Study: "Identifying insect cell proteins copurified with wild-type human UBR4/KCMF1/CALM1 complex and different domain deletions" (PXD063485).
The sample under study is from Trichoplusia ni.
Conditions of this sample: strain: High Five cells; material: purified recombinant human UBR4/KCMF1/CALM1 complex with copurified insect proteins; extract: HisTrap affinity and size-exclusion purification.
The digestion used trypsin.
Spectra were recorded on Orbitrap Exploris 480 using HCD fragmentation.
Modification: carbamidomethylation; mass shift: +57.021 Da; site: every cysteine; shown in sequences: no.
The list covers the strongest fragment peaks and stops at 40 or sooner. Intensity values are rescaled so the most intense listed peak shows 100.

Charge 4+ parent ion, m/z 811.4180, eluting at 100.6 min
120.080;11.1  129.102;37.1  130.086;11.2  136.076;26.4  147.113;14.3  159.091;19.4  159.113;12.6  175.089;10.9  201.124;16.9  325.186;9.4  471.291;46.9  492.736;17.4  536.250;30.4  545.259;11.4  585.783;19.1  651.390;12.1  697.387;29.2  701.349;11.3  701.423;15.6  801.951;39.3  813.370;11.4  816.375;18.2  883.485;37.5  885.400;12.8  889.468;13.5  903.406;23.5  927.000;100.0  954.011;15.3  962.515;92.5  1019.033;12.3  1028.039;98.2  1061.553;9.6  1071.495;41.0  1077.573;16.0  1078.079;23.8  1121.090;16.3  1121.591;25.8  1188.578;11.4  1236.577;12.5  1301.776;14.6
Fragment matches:
y1 +K: 147.113
y3++ +AV: 159.113
y5 +PG: 471.291
y7 +PE: 697.387
y12: 1301.776
y12++: 651.390
y15++ +SDV: 801.951
y16++ +Y: 883.485
y17++ +S: 927.000
y18++ +A: 962.515
y19++ +M: 1028.039
y20++ +V: 1077.573
y21++ +S: 1121.090
b6: 701.349
b7 +D: 816.375
b8 +S: 903.406
b10++ +VS: 545.259
b11 +V: 1188.578
y1-H2O: 129.102
y1-NH3: 130.086
y18-NH3++: 954.011
y19-H2O++: 1019.033
b8-H2O: 885.400
b9-H2O++: 492.736
b10-H2O: 1071.495
b10-H2O++: 536.250
b11-H2O++: 585.783
internal PGAV: 325.186
imm. Y: 136.076
y20++ 13C: 1078.079
y21++ 13C: 1121.591
What it could be:
#1 [Carbamyl]-KGETLEDSVSVMASYSDVVVLRHPEPGAVK (prob. 65%)
Observed mass: 3241.643 Da